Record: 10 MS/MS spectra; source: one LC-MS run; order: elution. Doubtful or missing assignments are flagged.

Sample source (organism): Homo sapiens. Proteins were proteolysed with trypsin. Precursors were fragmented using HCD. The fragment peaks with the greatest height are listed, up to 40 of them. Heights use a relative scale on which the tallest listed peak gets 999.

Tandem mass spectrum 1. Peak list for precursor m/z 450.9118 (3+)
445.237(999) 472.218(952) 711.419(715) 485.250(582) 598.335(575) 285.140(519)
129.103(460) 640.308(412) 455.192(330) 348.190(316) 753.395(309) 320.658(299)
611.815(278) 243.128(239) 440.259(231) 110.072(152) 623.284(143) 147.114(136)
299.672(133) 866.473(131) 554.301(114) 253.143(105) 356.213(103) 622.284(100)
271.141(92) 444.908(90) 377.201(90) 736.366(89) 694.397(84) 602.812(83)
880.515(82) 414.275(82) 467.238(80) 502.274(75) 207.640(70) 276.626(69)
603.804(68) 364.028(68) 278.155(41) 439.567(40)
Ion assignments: [(147.114, "y1 +K"), (348.190, "y3 +SN"), (485.250, "y4 +H"), (243.128, "y4^2"), (598.335, "y5 +L"), (299.672, "y5^2"), (711.419, "y6 +L"), (356.213, "y6^2"), (440.259, "y8^2 +PA"), (554.301, "y10^2 +NN"), (611.815, "y11^2 +D"), (472.218, "b4"), (285.140, "b5^2 +P"), (640.308, "b6 +A"), (320.658, "b6^2"), (753.395, "b7 +L"), (377.201, "b7^2"), (866.473, "b8 +L"), (502.274, "b9^2 +H"), (602.812, "b11^2 +SN"), (129.103, "y1-H2O"), (467.238, "y4-H2O"), (694.397, "y6-NH3"), (455.192, "b4-NH3"), (276.626, "b5-NH3^2"), (623.284, "b6-NH3"), (736.366, "b7-NH3"), (444.908, "parent-H2O^3"), (445.237, "parent-NH3^3"), (110.072, "immonium H")]
Top hit: KDNNPALLHSNK
Conf.: 0.99
Also possible: none found

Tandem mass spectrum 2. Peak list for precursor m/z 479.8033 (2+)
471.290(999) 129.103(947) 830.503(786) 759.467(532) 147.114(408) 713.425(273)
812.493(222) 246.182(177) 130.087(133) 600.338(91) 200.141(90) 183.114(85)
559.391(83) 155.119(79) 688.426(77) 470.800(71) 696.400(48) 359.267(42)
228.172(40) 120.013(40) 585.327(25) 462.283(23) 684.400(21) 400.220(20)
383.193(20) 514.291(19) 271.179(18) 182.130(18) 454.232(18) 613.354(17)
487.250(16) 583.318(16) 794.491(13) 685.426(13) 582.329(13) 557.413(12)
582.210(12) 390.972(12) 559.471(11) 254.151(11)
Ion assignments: [(147.114, "y1 +K"), (246.182, "y2 +V"), (359.267, "y3 +L"), (559.391, "y5 +SL"), (688.426, "y6 +E"), (759.467, "y7 +A"), (830.503, "y8 +A"), (200.141, "b2 +KA"), (271.179, "b3 +A"), (400.220, "b4 +E"), (487.250, "b5 +S"), (600.338, "b6 +L"), (713.425, "b7 +L"), (812.493, "b8 +V"), (129.103, "y1-H2O"), (130.087, "y1-NH3"), (228.172, "y2-H2O"), (182.130, "b2-H2O"), (183.114, "b2-NH3"), (254.151, "b3-NH3"), (383.193, "b4-NH3"), (582.329, "b6-H2O"), (583.318, "b6-NH3"), (696.400, "b7-NH3"), (794.491, "b8-H2O"), (685.426, "a7"), (470.800, "parent-H2O^2"), (471.290, "parent-NH3^2")]
Top hit: KAAESLLVK
Conf.: 0.99
Also possible: none found

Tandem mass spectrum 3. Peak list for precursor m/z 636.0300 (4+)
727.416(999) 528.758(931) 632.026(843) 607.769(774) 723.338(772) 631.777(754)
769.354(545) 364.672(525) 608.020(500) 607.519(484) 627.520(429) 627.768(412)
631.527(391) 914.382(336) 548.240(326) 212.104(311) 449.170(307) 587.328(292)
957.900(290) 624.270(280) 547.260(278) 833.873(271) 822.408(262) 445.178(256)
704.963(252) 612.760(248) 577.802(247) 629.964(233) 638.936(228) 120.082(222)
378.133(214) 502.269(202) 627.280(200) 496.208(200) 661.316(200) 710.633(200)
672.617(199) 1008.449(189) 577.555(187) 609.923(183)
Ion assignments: [(364.672, "y6^2"), (547.260, "y9^2 +HID"), (661.316, "y11^2 +EV"), (769.354, "y13^2 +SE"), (833.873, "y14^2 +E"), (710.633, "y18^3"), (607.519, "y21^4 +PSL"), (212.104, "b2 +NP"), (631.527, "parent-H2O^4"), (631.777, "parent-NH3^4"), (607.769, "y21^4 13C"), (608.020, "y21^4 13C2"), (632.026, "parent-NH3^4 13C")]
Top hit: NPSLN[+0.9840]TSC[+57.0215]ESEEVHIDSHAEER
Conf.: 0.85
Also possible: N[+0.9840]PSLNTSC[+57.0215]ESEEVHIDSHAEER (prob. 0.05)
The fragments leave the site open.

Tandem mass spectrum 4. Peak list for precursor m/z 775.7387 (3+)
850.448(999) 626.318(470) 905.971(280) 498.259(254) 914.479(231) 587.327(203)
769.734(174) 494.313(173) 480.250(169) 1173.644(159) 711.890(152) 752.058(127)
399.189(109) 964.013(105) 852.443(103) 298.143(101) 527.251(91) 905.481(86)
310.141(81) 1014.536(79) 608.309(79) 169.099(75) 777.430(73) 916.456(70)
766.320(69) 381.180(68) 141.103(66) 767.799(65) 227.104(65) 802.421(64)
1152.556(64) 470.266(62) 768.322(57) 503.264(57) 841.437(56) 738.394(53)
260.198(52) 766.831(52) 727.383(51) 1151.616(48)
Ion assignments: [(260.198, "y2 +IK"), (494.313, "y4 +PH"), (1173.644, "y11"), (587.327, "y11^2"), (850.448, "y17^2"), (914.479, "y18^2 +Q"), (964.013, "y19^2 +V"), (1014.536, "y20^2 +T"), (752.058, "y22^3 +PE"), (169.099, "b2 +AP"), (298.143, "b3 +E"), (399.189, "b4 +T"), (498.259, "b5 +V"), (626.318, "b6 +Q"), (1152.556, "b12"), (916.456, "b19^2"), (841.437, "y17-H2O^2"), (905.481, "y18-H2O^2"), (905.971, "y18-NH3^2"), (381.180, "b4-H2O"), (480.250, "b5-H2O"), (608.309, "b6-H2O"), (141.103, "a2"), (470.266, "a5"), (769.734, "parent-H2O^3"), (227.104, "PE internal"), (527.251, "PGATAQ[+0.9840] internal")]
Top hit: APETVQPGATAQ[+0.9840]PASSHSLPHIK
Conf.: 0.90
Also possible: none found

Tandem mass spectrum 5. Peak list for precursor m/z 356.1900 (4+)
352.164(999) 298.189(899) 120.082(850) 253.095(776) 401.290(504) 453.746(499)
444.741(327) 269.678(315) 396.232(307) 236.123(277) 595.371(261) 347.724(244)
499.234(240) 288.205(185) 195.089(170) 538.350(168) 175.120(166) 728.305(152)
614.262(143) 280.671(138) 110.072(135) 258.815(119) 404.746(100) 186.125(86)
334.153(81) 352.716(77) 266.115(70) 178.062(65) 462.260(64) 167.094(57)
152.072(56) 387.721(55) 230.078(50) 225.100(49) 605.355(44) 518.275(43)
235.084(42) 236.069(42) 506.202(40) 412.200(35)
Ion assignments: [(175.120, "y1 +R"), (288.205, "y2 +I"), (401.290, "y3 +L"), (538.350, "y4 +H"), (269.678, "y4^2"), (595.371, "y5 +G"), (298.189, "y5^2"), (347.724, "y6^2 +V"), (404.746, "y7^2 +N"), (462.260, "y8^2 +D"), (253.095, "b2 +DH"), (352.164, "b3 +V"), (499.234, "b4 +F"), (614.262, "b5 +D"), (728.305, "b6 +N"), (396.232, "y7-NH3^2"), (453.746, "y8-NH3^2"), (235.084, "b2-H2O"), (334.153, "b3-H2O"), (225.100, "a2"), (167.094, "GH-CO internal"), (195.089, "GH internal"), (230.078, "DN internal"), (110.072, "immonium H"), (120.082, "immonium F")]
Top hit: DHVFDNVGHLIR
Conf.: 0.99
Also possible: none found

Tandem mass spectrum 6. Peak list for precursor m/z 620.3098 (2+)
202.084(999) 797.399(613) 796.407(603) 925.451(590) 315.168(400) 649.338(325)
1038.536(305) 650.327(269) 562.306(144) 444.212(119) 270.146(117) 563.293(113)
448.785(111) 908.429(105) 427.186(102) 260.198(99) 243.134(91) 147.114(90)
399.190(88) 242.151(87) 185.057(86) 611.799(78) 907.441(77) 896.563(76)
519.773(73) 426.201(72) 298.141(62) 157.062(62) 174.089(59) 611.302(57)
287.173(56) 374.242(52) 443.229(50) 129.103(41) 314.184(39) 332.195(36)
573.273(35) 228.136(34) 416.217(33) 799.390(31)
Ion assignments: [(147.114, "y1 +K"), (260.198, "y2 +I"), (374.242, "y3 +N"), (562.306, "y5 +GM"), (649.338, "y6 +S"), (796.407, "y7 +F"), (925.451, "y8 +Q[+0.9840]"), (1038.536, "y9 +L"), (519.773, "y9^2"), (202.084, "b2 +SN"), (315.168, "b3 +L"), (444.212, "b4 +Q[+0.9840]"), (129.103, "y1-H2O"), (907.441, "y8-H2O"), (908.429, "y8-NH3"), (185.057, "b2-NH3"), (298.141, "b3-NH3"), (426.201, "b4-H2O"), (427.186, "b4-NH3"), (573.273, "b5-H2O"), (174.089, "a2"), (287.173, "a3"), (416.217, "a4"), (611.302, "parent-H2O^2"), (611.799, "parent-NH3^2"), (228.136, "NL internal"), (243.134, "LQ[+0.9840] internal")]
Top hit: SNLQ[+0.9840]FSGMNIK
Conf.: 0.99
Also possible: none found

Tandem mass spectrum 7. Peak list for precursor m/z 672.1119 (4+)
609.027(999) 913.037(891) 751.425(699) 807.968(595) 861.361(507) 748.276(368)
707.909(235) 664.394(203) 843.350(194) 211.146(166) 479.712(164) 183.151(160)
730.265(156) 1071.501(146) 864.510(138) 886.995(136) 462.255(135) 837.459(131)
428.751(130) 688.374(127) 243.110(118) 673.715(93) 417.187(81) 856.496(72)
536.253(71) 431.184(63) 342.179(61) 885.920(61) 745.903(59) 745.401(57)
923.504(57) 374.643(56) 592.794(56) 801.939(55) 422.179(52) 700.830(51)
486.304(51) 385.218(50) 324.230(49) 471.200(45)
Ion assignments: [(664.394, "y12^2"), (707.909, "y13^2 +S"), (751.425, "y14^2 +S"), (807.968, "y15^2 +I"), (864.510, "y16^2 +I"), (913.037, "y17^2 +P"), (609.027, "y17^3"), (748.276, "b6"), (374.643, "b6^2"), (861.361, "b7 +L"), (431.184, "b7^2"), (479.712, "b8^2 +P"), (1071.501, "b9 +I"), (536.253, "b9^2"), (592.794, "b10^2 +I"), (730.265, "b6-H2O"), (843.350, "b7-H2O"), (422.179, "b7-H2O^2"), (471.200, "b8-NH3^2"), (183.151, "LP-CO internal"), (211.146, "LP internal"), (324.230, "LPI internal")]
Top hit: YHMDNSLPIISSGSEVSLKQPVRK
Conf.: 0.90
Also possible: none found

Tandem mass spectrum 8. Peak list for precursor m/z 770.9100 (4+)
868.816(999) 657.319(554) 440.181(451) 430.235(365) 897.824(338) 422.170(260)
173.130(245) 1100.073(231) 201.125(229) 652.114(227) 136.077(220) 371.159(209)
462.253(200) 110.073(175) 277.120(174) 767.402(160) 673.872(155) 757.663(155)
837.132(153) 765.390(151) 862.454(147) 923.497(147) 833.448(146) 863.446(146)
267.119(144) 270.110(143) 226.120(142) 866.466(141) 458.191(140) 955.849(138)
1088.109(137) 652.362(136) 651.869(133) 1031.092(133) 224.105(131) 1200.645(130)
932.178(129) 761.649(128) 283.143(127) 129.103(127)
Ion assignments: [(430.235, "y4"), (868.816, "y25^3"), (897.824, "y26^3 +S"), (129.103, "y1-H2O"), (651.869, "y12-NH3^2"), (270.110, "b3-H2O"), (371.159, "b4-H2O"), (458.191, "b5-H2O"), (110.073, "immonium H"), (136.077, "immonium Y")]
Top hit: ESATSPGQYVLSGLQGGQAKHLLLVDPEGK at M+1
Conf.: 0.25
Also possible: ESATSPGQ[+0.9840]YVLSGLQGGQAKHLLLVDPEGK (prob. 0.10); ESATSPGQYVLSGLQGGQ[+0.9840]AKHLLLVDPEGK (prob. 0.10); ESATSPGQYVLSGLQ[+0.9840]GGQAKHLLLVDPEGK (prob. 0.10)

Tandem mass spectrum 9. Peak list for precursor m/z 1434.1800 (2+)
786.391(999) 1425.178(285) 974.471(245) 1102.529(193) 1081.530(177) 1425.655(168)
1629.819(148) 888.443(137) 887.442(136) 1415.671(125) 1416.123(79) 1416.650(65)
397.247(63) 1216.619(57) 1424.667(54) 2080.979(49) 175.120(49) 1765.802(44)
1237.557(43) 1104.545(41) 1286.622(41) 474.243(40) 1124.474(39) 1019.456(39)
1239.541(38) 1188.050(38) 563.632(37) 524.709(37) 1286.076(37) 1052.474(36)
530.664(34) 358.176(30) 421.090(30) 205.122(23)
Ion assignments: [(175.120, "y1 +R"), (474.243, "y4 +GNQ"), (786.391, "y8"), (887.442, "y9 +T"), (974.471, "y10 +S"), (1102.529, "y11 +Q"), (1629.819, "y16"), (1765.802, "b15"), (1188.050, "y22-H2O^2"), (1425.178, "parent-H2O^2"), (1425.655, "parent-NH3^2"), (888.443, "y9 13C")]
Top hit: VDLFDDPC[+57.0215]YINTQALQSTPGSAGNQR
Conf.: 0.90
Also possible: none found

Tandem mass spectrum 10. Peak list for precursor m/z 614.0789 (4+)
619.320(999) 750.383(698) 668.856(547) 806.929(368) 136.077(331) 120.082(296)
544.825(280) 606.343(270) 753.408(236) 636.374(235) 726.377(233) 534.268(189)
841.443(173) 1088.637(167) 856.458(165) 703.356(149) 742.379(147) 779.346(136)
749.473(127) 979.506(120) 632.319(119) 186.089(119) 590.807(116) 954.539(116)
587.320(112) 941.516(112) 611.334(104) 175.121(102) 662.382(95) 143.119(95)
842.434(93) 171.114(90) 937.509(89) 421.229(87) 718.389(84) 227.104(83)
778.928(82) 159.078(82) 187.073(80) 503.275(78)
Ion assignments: [(175.121, "y1 +R"), (726.377, "y6"), (534.268, "y9^2 +FGH"), (590.807, "y10^2 +L"), (619.320, "y11^2 +G"), (668.856, "y12^2 +V"), (750.383, "y13^2 +Y"), (806.929, "y14^2 +L"), (856.458, "y15^2 +V"), (941.516, "y17^2 +GL"), (718.389, "y20^3 +SLA"), (186.089, "b2 +GQ"), (742.379, "b8"), (841.443, "b9 +V"), (954.539, "b10 +L"), (662.382, "y6-CH4SO"), (587.320, "y11-CH4SO^2"), (937.509, "b10-NH3"), (143.119, "GL-CO internal"), (171.114, "GL internal"), (120.082, "immonium F"), (136.077, "immonium Y")]
Top hit: GQDSLAGLVLYVGLFGHPGM[+15.9949]LHR
Conf.: 0.99
Also possible: none found